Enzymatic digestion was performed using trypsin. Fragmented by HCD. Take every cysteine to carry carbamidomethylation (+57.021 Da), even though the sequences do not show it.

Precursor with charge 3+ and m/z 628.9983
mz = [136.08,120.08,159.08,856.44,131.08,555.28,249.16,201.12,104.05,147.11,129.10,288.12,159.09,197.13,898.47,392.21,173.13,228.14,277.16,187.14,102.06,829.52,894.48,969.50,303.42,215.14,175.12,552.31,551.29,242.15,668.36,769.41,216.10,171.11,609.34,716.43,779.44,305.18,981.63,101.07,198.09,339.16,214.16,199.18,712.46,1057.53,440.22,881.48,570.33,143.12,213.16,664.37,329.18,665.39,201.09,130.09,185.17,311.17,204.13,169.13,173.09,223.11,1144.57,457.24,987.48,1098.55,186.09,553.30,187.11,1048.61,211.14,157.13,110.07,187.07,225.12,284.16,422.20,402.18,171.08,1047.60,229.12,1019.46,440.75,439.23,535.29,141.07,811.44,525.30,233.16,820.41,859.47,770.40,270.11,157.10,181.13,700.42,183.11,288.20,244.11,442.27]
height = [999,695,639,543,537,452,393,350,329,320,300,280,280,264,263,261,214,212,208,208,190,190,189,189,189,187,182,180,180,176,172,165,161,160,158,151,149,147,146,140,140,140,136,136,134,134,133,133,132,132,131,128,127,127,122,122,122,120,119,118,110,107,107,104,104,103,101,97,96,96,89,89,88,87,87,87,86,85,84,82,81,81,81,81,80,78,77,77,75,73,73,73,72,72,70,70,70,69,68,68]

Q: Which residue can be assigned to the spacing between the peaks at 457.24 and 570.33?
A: Subtraction gives 113.09, which matches the residue mass of leucine or isoleucine (L/I) (113.08).

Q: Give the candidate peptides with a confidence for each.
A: QLNTILNTMSTIYSTGK
Confidence: very strong, 99%

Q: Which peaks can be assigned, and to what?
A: 136.08 -> immonium Y, 856.44 -> y8, 555.28 -> y5, 104.05 -> immonium M, 147.11 -> y1, 129.10 -> y1-H2O, 392.21 -> y4, 552.31 -> b5-H2O, 242.15 -> b2, 668.36 -> y6, 769.41 -> y7, 779.44 -> b7-H2O, 305.18 -> y3, 101.07 -> a1, 339.16 -> b3-NH3, 214.16 -> a2, 440.22 -> b4-NH3, 881.48 -> b8-NH3, 570.33 -> b5, 329.18 -> int. LNT, 665.39 -> b6-H2O, 130.09 -> y1-NH3, 311.17 -> int. LNT-H2O, 204.13 -> y2, 457.24 -> b4, 987.48 -> y9, 553.30 -> b5-NH3, 187.11 -> y2-NH3, 225.12 -> b2-NH3, 439.23 -> b4-H2O, 442.27 -> int. LNTI

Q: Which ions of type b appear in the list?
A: b2, b4 and b5.